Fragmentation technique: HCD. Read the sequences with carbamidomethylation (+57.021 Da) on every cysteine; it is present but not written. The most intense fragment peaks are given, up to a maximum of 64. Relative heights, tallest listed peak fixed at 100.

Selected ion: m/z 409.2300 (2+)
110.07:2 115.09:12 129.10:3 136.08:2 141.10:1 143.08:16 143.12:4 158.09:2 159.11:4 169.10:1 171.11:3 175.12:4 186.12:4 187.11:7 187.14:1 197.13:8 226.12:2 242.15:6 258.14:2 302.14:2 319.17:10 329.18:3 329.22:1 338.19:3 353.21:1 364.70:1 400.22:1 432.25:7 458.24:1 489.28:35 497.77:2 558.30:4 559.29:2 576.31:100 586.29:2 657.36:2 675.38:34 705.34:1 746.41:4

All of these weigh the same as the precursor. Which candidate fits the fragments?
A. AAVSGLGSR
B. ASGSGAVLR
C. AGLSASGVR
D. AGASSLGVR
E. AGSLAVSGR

Candidate A, AAVSGLGSR. Matched b and y ions by option: 11 for A, 2 for B, 7 for C, 2 for D and 6 for E.

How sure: 0.99
Fragment matches: 115.09 a2, 143.08 b2, 143.12 internal-AV-CO, 158.09 y1-NH3, 159.11 internal-VS-CO, 169.10 internal-VS-H2O, 171.11 internal-AV, 175.12 y1, 187.11 internal-VS, 242.15 b3, 258.14 internal-AVS, 302.14 y3-NH3, 319.17 y3, 329.18 b4, 338.19 y7 2+, 364.70 y8-H2O 2+, 432.25 y4, 489.28 y5, 558.30 y6-H2O, 559.29 y6-NH3, 576.31 y6, 657.36 y7-H2O, 675.38 y7, 746.41 y8